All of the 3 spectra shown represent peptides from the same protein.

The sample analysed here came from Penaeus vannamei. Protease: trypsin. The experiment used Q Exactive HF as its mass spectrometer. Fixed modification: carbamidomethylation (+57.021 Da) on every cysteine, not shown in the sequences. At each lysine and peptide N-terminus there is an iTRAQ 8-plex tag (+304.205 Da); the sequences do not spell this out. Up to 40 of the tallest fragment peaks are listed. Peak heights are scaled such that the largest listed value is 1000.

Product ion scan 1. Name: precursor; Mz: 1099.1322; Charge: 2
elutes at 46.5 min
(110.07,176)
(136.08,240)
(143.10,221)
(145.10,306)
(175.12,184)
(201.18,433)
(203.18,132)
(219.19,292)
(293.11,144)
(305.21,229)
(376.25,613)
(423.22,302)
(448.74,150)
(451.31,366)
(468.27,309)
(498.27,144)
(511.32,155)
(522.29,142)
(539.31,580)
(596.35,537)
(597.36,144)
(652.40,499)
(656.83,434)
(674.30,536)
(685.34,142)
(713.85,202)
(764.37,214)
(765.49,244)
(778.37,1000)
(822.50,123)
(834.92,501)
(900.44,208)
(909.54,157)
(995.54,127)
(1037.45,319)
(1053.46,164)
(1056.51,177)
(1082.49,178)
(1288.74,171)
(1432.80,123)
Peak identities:
451.31  y1
596.35  y8++
1288.74  y9
1432.80  y11
376.25  b1
539.31  b2
652.40  b3
765.49  b4
822.50  b5
909.54  b6
511.32  a2
136.08  Imm-Y
Suggested sequence: AYIIGSPGLAEEIQK
Posterior probability: 99%

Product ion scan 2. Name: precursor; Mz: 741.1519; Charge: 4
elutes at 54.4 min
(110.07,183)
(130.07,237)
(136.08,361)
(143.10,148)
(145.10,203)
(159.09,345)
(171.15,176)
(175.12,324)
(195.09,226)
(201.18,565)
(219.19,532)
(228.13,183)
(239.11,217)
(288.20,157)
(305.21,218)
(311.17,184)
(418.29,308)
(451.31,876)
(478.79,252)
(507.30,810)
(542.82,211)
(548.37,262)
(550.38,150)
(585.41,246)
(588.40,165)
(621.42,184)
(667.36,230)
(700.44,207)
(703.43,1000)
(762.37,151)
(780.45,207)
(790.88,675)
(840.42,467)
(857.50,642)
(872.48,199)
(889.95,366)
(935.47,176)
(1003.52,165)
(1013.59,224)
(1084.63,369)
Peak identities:
451.31  y1
762.37  y9++
790.88  y10++
840.42  y11++
889.95  y12++
1003.52  y15++
418.29  b1
588.40  b3
703.43  b4
857.50  b6
1013.59  b8
1084.63  b9
228.13  VGA internal
311.17  PGVG internal
136.08  Imm-Y
Suggested sequence: LGLDPGVGAVVVGFDRDFNYDK
Posterior probability: 99%

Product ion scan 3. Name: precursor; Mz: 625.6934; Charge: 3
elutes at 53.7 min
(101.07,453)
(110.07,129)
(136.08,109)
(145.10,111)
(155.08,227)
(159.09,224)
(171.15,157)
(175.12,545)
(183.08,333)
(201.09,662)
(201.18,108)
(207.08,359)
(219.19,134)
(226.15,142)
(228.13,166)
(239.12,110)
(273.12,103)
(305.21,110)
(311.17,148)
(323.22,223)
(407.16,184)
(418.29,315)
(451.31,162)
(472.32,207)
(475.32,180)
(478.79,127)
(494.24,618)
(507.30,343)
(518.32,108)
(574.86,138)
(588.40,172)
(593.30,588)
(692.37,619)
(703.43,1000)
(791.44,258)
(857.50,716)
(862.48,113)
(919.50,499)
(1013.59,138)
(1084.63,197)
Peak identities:
175.12  y1
494.24  y4
593.30  y5
692.37  y6
791.44  y7
862.48  y8
919.50  y9
418.29  b1
475.32  b2
588.40  b3
703.43  b4
857.50  b6
1013.59  b8
1084.63  b9
273.12  y2-NH3
155.08  PG internal
228.13  VGA internal
311.17  PGVG internal
Suggested sequence: LGLDPGVGAVVVGFDR
Posterior probability: 99%

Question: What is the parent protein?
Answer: Phosphoglycolate phosphatase (C7M84_024263, A0A3R7Q051).

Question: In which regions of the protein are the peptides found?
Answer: AYIIGSPGLAEEIQK (108-122), LGLDPGVGAVVVGFDR (148-163), LGLDPGVGAVVVGFDRDFNYDK (148-169).

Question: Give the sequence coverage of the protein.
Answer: Residue count: 37 covered of 320 total (12%).